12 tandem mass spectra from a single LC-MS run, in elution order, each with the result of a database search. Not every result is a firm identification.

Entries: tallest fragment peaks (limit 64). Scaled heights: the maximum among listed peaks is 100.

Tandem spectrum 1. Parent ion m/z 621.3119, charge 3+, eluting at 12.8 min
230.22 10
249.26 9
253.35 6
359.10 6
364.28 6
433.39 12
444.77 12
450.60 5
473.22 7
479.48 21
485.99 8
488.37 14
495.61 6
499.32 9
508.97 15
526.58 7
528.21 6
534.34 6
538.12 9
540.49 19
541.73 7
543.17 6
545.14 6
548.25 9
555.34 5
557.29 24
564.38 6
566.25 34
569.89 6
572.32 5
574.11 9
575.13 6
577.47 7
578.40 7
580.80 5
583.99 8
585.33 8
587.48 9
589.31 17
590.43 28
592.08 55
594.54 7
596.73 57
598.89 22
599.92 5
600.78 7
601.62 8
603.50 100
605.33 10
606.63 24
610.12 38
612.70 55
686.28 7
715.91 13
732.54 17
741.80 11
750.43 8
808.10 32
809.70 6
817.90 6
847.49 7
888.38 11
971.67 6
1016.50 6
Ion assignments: no ion series assigned
Suggested sequence: no confident match
Measured neutral mass: 1860.914 Da

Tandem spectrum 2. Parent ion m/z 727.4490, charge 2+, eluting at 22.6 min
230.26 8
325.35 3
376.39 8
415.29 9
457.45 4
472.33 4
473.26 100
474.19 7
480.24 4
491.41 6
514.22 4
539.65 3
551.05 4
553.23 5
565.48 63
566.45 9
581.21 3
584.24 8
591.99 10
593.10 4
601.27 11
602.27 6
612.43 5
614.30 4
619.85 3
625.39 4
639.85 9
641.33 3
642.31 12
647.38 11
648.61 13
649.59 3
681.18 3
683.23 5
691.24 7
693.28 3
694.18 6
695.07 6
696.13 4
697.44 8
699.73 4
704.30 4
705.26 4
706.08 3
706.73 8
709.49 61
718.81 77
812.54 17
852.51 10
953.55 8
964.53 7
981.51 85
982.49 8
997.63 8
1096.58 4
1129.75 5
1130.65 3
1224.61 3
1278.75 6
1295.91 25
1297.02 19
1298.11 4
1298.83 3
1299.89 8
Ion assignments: {"y1": 376.39, "b2": 457.45, "y2": 473.26, "y2 M+1": 474.19, "b3": 514.22, "b4-NH3": 625.39, "b4": 642.31, "y4-H2O": 697.44, "precursor-H2O²⁺": 718.81, "y5": 812.54, "b6": 852.51, "a7": 953.55, "b7-NH3": 964.53, "b7": 981.51, "b7 M+1": 982.49, "y7": 997.63}
Suggested sequence: [TMT6plex]-ARGQPLEPK[TMT6plex] (prob. 99%)
Calculated monoisotopic mass: 1452.8818 Da
Intensity explained: 48%
Measured neutral mass: 1452.883 Da

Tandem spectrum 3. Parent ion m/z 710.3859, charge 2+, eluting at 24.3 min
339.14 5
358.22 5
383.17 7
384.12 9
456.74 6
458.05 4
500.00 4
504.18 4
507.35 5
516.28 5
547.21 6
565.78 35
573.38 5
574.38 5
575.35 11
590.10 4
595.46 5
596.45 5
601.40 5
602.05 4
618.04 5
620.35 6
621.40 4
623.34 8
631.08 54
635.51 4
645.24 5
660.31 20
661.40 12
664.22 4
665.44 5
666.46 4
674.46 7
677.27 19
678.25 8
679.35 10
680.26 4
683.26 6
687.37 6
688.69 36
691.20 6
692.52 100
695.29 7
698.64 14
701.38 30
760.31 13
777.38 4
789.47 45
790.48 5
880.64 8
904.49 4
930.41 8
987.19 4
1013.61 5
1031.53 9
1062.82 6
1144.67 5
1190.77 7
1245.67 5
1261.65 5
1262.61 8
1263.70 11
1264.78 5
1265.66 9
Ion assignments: {"b2": 358.22, "b4": 516.28, "b10²⁺": 623.34, "b5": 631.08, "y5": 660.31, "precursor-H2O²⁺": 701.38, "b6": 760.31, "y6": 789.47, "y6 M+1": 790.48, "y7": 904.49, "b7": 930.41, "b8": 1031.53, "b9": 1144.67, "b10": 1245.67}
Suggested sequence: [TMT6plex]-GAGTDEK[Acetyl]TLTR (prob. 99%)
Calculated monoisotopic mass: 1418.7568 Da
Intensity explained: 31%
Measured neutral mass: 1418.757 Da

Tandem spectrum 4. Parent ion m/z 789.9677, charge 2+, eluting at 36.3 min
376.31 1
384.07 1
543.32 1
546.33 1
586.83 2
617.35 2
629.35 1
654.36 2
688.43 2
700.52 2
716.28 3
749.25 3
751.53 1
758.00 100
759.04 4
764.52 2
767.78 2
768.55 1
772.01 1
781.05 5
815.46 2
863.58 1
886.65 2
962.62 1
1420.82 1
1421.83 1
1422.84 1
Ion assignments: {"y1": 376.31, "b4": 617.35, "b5": 716.28, "y4": 764.52, "precursor-H2O²⁺": 781.05, "b6": 815.46, "b7": 886.65}
Suggested sequence: [TMT6plex]-TTGQVVAM[Oxidation]K[Acetyl]K[TMT6plex] (prob. 90%)
Calculated monoisotopic mass: 1577.9217 Da
Intensity explained: 12%
Measured neutral mass: 1577.921 Da

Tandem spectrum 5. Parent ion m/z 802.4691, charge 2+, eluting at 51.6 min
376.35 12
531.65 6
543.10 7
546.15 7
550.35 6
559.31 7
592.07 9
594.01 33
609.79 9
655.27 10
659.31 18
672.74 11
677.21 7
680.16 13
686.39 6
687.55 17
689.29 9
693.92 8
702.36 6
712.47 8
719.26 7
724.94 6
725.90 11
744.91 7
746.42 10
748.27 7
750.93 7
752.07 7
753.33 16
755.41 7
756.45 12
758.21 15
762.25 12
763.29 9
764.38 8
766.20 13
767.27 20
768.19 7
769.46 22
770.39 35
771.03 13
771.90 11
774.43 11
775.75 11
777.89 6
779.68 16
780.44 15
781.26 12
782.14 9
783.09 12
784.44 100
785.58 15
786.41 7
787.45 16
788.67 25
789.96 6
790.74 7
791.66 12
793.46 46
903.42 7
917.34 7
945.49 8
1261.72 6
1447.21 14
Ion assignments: {"y1": 376.35, "b3": 559.31, "b4": 687.55, "y4": 788.67, "precursor-H2O²⁺": 793.46, "b6": 945.49, "y8": 1261.72}
Suggested sequence: [TMT6plex]-LSEQEELK[Acetyl]K[TMT6plex] (prob. 99%)
Calculated monoisotopic mass: 1602.9234 Da
Intensity explained: 14%
Measured neutral mass: 1602.924 Da

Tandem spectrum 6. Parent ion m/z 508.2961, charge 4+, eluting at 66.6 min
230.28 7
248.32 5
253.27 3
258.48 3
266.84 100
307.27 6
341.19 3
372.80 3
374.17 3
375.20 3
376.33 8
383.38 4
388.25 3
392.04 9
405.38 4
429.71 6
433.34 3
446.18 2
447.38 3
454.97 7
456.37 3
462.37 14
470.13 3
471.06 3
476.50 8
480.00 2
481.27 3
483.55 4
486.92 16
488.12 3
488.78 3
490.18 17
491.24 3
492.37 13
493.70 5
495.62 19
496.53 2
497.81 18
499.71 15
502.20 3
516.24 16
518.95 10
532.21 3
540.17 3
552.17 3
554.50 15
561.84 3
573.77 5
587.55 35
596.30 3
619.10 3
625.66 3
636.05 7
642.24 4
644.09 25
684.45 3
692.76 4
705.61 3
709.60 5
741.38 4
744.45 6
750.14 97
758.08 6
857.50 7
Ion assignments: no ion series assigned
Suggested sequence: none found
Measured neutral mass: 2029.155 Da

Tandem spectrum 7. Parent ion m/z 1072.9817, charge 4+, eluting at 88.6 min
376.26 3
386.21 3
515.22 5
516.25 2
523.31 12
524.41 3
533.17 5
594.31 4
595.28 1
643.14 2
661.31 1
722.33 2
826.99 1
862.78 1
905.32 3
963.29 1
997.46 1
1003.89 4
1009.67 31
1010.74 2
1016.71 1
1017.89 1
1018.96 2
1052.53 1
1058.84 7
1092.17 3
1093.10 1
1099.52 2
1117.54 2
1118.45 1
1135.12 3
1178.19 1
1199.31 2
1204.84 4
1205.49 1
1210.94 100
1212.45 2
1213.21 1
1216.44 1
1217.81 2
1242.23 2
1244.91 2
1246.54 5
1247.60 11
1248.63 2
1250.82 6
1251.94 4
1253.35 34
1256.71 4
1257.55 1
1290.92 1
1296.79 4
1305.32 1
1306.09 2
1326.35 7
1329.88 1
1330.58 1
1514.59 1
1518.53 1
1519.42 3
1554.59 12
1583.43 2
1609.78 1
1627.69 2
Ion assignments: {"y1": 376.26, "b3-H2O": 386.21, "b4-H2O": 515.22, "b4-H2O M+1": 516.25, "y2": 523.31, "y2 M+1": 524.41, "b4": 533.17, "y3": 594.31, "y3 M+1": 595.28, "b9-H2O": 1099.52, "y27³⁺": 1135.12, "y19²⁺": 1242.23, "b10-H2O": 1246.54, "b10-NH3 or y30-NH3³⁺": 1247.60, "y30³⁺": 1253.35}
Suggested sequence: [Acetyl]-METEQPEETFPNTETNGEFGK[Acetyl]RPAEDMEEEQAFK[TMT6plex] (prob. 90%)
Calculated monoisotopic mass: 4287.8939 Da
Intensity explained: 28%
Measured neutral mass: 4287.898 Da

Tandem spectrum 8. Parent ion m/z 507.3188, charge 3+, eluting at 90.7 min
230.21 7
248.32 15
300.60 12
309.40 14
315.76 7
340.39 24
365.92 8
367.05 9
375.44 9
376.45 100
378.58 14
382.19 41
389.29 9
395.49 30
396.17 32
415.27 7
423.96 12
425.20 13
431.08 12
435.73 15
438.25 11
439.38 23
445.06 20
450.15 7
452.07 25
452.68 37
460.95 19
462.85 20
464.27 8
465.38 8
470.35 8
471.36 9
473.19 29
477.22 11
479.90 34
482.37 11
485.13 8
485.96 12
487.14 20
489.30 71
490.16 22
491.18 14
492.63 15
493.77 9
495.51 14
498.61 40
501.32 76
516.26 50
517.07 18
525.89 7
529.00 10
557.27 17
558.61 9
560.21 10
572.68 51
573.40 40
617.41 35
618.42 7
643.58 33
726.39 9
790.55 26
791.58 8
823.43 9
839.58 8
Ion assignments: {"y3²⁺": 309.40, "y4²⁺": 365.92, "y1": 376.45, "b4²⁺": 396.17, "y5²⁺": 439.38, "b5²⁺": 452.68, "y2-H2O": 471.36, "y2": 489.30, "y2 M+1": 490.16, "precursor-H2O³⁺": 501.32, "b6²⁺": 516.26, "b7²⁺": 572.68, "y3": 617.41, "y3 M+1": 618.42, "b3": 643.58, "b4": 790.55, "b4 M+1": 791.58}
Suggested sequence: [TMT6plex]-HLYFLQLK[TMT6plex] (prob. 90%)
Calculated monoisotopic mass: 1518.9328 Da
Intensity explained: 46%
Measured neutral mass: 1518.935 Da

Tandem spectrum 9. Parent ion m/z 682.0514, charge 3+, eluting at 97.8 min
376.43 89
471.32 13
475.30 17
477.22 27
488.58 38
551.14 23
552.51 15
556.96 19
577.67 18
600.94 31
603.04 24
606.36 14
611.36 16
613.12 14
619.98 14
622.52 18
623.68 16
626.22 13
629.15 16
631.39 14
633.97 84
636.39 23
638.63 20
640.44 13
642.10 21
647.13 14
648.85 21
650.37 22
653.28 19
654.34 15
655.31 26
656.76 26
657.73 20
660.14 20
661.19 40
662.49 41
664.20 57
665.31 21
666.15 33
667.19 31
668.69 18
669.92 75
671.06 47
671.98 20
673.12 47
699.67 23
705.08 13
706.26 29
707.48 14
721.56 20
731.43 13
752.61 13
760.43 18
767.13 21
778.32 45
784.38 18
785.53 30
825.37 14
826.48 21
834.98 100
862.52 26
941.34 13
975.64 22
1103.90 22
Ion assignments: {"y1": 376.43, "y2": 477.22, "b7²⁺": 488.58, "b8²⁺": 552.51, "y3": 606.36, "b9²⁺": 633.97, "b10²⁺": 662.49, "y9²⁺": 673.12, "b5": 699.67, "y5-H2O": 760.43, "y5": 778.32, "b12²⁺": 784.38, "b13²⁺": 834.98, "b6": 862.52, "y6": 941.34, "b7": 975.64}
Suggested sequence: [TMT6plex]-SLGVLYLQYGDETK[TMT6plex] (prob. 99%)
Calculated monoisotopic mass: 2043.1294 Da
Intensity explained: 36%
Measured neutral mass: 2043.132 Da

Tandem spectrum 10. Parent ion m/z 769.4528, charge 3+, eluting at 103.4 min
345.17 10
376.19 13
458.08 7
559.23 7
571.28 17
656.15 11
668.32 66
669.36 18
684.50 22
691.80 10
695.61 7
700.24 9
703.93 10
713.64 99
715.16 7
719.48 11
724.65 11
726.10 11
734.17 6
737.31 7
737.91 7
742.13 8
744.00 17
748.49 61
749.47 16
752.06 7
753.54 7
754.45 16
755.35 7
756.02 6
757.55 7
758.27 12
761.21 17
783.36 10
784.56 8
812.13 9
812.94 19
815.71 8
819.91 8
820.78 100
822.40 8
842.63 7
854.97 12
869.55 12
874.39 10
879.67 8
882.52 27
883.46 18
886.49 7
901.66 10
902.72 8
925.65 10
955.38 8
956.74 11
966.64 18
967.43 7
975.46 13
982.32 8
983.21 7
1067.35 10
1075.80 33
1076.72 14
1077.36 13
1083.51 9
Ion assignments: no ion series assigned
Suggested sequence: none found
Measured neutral mass: 2305.337 Da

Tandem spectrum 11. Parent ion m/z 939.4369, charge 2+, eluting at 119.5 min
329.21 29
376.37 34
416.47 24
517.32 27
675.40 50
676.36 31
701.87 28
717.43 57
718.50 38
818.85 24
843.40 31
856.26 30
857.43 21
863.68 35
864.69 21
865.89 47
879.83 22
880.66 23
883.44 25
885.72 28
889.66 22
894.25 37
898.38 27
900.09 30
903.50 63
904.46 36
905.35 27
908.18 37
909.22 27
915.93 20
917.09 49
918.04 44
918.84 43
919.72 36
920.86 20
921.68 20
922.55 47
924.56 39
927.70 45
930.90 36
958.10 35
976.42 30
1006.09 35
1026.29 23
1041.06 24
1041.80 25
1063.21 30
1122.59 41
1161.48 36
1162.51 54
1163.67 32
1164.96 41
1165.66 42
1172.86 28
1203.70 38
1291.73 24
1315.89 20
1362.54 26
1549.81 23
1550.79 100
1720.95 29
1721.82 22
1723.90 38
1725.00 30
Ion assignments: {"b1": 329.21, "b2": 416.47, "b3": 517.32, "b5": 717.43, "b6": 903.50, "b6 M+1": 904.46, "y7": 1161.48, "y11": 1549.81}
Suggested sequence: [TMT6plex]-VSTAEWC[Carbamidomethyl]FC[Carbamidomethyl]FWR (prob. 90%)
Calculated monoisotopic mass: 1876.8592 Da
Intensity explained: 14%
Measured neutral mass: 1876.859 Da

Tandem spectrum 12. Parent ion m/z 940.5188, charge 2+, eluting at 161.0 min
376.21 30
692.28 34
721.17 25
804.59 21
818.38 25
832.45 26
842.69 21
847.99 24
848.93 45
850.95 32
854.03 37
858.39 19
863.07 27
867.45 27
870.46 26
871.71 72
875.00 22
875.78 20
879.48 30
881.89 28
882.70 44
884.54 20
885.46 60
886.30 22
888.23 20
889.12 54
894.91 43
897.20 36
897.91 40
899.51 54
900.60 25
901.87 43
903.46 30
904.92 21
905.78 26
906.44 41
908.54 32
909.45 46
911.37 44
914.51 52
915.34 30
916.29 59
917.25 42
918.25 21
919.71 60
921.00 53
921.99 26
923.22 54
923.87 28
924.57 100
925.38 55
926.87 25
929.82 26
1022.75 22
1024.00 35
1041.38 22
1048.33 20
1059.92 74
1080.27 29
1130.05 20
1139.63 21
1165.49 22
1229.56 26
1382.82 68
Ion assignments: no ion series assigned
Suggested sequence: no reliable match
Measured neutral mass: 1879.023 Da

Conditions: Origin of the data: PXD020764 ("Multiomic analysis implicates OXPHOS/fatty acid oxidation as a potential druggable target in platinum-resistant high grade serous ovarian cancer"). Sampled organism(s): Homo sapiens. Proteolysis: trypsin. The instrument in this experiment was Orbitrap Fusion; ions were fragmented by CID. Fragments were measured at unit resolution, so match them within 0.5 m/z.